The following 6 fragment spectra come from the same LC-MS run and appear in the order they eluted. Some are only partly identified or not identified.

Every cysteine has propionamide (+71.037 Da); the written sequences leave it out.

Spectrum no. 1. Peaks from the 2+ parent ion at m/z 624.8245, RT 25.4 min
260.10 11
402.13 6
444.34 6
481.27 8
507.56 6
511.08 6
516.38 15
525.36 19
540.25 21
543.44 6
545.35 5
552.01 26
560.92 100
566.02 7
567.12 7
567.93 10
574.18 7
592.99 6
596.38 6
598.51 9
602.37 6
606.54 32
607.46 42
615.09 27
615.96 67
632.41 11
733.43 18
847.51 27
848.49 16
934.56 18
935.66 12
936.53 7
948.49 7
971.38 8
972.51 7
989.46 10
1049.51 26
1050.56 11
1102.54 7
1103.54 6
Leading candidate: GAAN[+0.9840]SNTSTAILK, strong; alternatively GAANSN[+0.9840]TSTAILK, very weak
Assigned peaks (first sequence): 260.10 is y2 +LK, 444.34 is y4 +AI, 545.35 is y5 +T, 632.41 is y6 +S, 733.43 is y7 +T, 847.51 is y8 +N, 934.56 is y9 +S, 1049.51 is y10 +N[+0.9840], 525.36 is y10++, 560.92 is y11++ +A, 596.38 is y12++ +A, 402.13 is b5, 989.46 is b11, 971.38 is b11-H2O, 516.38 is y10-H2O++ or b6, 615.96 is precursor-H2O++, 848.49 is y8 isotope, 935.66 is y9 isotope, 1050.56 is y10 isotope

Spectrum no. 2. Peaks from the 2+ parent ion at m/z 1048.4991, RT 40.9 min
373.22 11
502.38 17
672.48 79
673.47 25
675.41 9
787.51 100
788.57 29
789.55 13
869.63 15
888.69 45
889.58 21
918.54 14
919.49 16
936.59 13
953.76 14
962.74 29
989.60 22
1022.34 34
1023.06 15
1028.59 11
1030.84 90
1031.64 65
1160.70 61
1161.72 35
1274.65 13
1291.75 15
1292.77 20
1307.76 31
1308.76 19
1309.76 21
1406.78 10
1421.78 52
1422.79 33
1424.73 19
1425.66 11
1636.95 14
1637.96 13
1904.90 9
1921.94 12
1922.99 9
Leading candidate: ATGETSQNFNGTTN[+0.9840]GLEVVR, very strong
Assigned peaks: 373.22 is y3 +VVR, 502.38 is y4 +E, 672.48 is y6 +GL, 787.51 is y7 +N[+0.9840], 888.69 is y8 +T, 989.60 is y9 +T, 1160.70 is y11 +NG, 1307.76 is y12 +F, 1421.78 is y13 +N, 1636.95 is y15 +SQ, 869.63 is y16++ +T, 962.74 is y18++ +GE, 675.41 is b7, 936.59 is b9 +NF, 1309.76 is b13, 1424.73 is b14 +N[+0.9840], 1921.94 is b19, 1028.59 is y10-H2O, 953.76 is y18-H2O++, 918.54 is b9-H2O, 919.49 is b9-NH3, 1291.75 is b13-H2O, 1406.78 is b14-H2O, 1904.90 is b19-NH3, 673.47 is y6 isotope, 788.57 is y7 isotope, 889.58 is y8 isotope, 1161.72 is y11 isotope, 1308.76 is y12 isotope, 1422.79 is y13 isotope, 1425.66 is b14 isotope, 1637.96 is y15 isotope, 1922.99 is b19 isotope

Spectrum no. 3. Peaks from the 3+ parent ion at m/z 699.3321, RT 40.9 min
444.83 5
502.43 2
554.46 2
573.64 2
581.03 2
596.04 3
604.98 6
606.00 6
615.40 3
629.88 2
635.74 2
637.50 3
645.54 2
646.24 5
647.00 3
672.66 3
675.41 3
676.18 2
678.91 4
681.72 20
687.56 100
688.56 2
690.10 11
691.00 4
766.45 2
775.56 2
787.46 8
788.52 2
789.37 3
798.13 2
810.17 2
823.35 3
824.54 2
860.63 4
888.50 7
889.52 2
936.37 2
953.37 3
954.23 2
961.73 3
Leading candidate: ATGETSQNFNGTTN[+0.9840]GLEVVR, strong
Assigned peaks: 502.43 is y4, 615.40 is y5 +L, 787.46 is y7 +N[+0.9840]G, 888.50 is y8 +T, 675.41 is b7, 789.37 is b8 +N, 788.52 is y7 isotope, 889.52 is y8 isotope

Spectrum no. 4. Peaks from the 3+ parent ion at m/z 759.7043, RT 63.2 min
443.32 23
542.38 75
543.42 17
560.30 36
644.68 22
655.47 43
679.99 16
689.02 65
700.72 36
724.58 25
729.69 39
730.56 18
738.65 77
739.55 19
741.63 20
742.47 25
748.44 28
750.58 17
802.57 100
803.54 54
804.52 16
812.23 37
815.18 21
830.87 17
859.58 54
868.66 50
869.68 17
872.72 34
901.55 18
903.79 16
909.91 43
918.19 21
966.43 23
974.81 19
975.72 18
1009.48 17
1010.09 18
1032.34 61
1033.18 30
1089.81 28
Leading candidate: VDNGFDNDIRN[+0.9840]DVFIVNPGR, weak; alternatively VDN[+0.9840]GFDNDIRNDVFIVNPGR, weak; alternatively VDNGFDN[+0.9840]DIRNDVFIVNPGR, very weak
Assigned peaks (first sequence): 443.32 is y4, 542.38 is y5 +V, 655.47 is y6 +I, 802.57 is y7 +F, 901.55 is y8 +V, 700.72 is y12++, 1032.34 is y18++, 1089.81 is y19++ +D, 689.02 is b12++, 738.65 is b13++ +V, 812.23 is b14++ +F, 868.66 is b15++ +I, 918.19 is b16++ +V, 679.99 is b12-H2O++, 543.42 is y5 isotope, 803.54 is y7 isotope

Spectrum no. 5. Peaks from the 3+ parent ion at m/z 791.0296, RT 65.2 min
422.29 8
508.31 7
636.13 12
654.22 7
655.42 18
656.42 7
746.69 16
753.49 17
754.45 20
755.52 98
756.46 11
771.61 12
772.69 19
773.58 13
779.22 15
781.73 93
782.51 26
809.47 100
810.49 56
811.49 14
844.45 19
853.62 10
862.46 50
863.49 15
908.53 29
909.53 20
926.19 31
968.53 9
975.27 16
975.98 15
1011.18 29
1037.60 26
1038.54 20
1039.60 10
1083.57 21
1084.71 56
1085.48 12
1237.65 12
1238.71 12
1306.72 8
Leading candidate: FTAGN[+0.9840]GVDVPDTLDDSNMVAFGK, weak
Assigned peaks: 422.29 is y4, 968.53 is y9, 1083.57 is y10 +D, 755.52 is y14++, 926.19 is b18++, 975.27 is b19++ +V, 1011.18 is b20++ +A, 1084.71 is b21++ +F, 844.45 is b9-H2O, 853.62 is y8 or y16-H2O++, 862.46 is b9 or y16++

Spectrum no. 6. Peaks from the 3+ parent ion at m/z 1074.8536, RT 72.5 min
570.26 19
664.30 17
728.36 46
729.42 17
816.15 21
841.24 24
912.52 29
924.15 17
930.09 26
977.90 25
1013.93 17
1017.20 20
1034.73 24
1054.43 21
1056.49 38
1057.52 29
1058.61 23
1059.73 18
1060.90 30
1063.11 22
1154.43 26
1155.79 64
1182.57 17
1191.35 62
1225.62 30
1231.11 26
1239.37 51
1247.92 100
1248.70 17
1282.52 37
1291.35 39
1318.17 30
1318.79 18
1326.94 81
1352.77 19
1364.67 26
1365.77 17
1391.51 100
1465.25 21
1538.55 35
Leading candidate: LINLAAAEGHPAQVMDMSFANQALSAEFM[+15.9949]K as its M+1 isotope, strong
Assigned peaks: 570.26 is y4, 728.36 is y6 +SA, 912.52 is y8 +AL, 1154.43 is y10 +NQ, 1225.62 is y11 +A, 1034.73 is b20++, 1155.79 is b22++ +NQ, 1191.35 is b23++ +A, 1247.92 is b24++ +L, 1291.35 is b25++ +S, 1326.94 is b26++ +A, 1391.51 is b27++ +E, 1538.55 is b29++ +FM[+15.9949], 729.42 is y6 isotope

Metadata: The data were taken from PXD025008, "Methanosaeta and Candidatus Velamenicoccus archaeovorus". Conditions of this sample: run type: fraction series; organism: Methanosaeta and Candidatus Velamenicoccus archaeovorus (enrichment culture); material: cells; medium: methanogenic medium with limonene as carbon source; extract: 10 000 S pellet (10kS cells); fraction: gel slice 02. The digestion used trypsin. Fragmentation was carried out by CID, with LTQ Orbitrap Velos as the instrument. Expect fragment mass errors of up to 0.5 m/z.